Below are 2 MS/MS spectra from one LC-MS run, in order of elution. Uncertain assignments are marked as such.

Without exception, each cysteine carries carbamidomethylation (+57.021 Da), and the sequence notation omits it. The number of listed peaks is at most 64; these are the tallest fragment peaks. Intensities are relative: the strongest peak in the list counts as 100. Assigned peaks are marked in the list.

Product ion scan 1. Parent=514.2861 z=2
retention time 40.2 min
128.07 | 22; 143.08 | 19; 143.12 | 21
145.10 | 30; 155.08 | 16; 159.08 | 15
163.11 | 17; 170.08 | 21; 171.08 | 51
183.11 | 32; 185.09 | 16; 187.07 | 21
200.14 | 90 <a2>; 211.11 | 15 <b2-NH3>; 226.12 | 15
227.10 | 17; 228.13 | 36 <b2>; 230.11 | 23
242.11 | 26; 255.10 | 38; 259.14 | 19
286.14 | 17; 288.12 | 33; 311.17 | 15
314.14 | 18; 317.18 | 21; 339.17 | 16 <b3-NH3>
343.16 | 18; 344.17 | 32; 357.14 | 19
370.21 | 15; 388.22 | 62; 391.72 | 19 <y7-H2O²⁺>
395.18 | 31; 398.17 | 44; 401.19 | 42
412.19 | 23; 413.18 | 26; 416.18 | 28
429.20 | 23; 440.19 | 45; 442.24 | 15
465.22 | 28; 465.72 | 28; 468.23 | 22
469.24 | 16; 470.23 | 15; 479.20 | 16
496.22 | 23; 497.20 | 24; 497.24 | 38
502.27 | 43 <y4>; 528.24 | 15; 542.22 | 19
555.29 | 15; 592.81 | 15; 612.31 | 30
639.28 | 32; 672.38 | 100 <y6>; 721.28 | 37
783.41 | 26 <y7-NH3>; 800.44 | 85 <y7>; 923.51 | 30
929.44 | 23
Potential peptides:
- NLQGISSFR(+6.02) | 0.50

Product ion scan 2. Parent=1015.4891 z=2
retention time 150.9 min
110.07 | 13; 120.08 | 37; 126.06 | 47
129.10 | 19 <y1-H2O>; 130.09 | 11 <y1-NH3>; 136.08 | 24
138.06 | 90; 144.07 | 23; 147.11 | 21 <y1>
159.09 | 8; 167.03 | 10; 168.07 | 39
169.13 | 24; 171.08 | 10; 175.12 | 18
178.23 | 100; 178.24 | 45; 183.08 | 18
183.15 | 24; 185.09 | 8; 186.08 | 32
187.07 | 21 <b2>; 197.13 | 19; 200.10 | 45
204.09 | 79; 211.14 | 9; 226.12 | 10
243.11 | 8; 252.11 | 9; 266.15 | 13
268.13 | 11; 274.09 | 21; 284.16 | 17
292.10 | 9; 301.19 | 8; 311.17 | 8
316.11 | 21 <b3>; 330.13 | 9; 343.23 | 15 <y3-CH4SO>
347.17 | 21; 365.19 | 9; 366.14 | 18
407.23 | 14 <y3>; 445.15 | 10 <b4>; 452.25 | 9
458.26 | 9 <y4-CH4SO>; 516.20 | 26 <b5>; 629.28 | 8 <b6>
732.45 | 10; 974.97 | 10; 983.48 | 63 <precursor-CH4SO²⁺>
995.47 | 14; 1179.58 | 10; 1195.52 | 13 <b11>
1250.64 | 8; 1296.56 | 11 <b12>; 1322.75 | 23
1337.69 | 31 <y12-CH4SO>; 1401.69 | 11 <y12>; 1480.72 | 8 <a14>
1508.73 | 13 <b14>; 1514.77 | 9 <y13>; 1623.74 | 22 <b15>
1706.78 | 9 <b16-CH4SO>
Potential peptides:
- DAEEAISQTIDTIVDM(+15.99)IK, carrying a sodium ion in place of a proton (+21.982 Da) at an undetermined site | 0.90

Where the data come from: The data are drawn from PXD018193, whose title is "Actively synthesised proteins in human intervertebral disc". The sample derives from Homo sapiens. Sample conditions: material: annulus fibrosus; clinical group: adolescent idiopathic scoliosis (young, non-degenerated); treatment: ex vivo explant culture with heavy arginine and lysine in hypoxia (1% oxygen); time: 7 days; medium: arginine- and lysine-free alpha-MEM with 10% dialysed FBS, Arg6 and Lys4. Enzymatic digestion was performed using trypsin. The mass spectrometer used was Orbitrap Fusion Lumos, with HCD as the fragmentation method.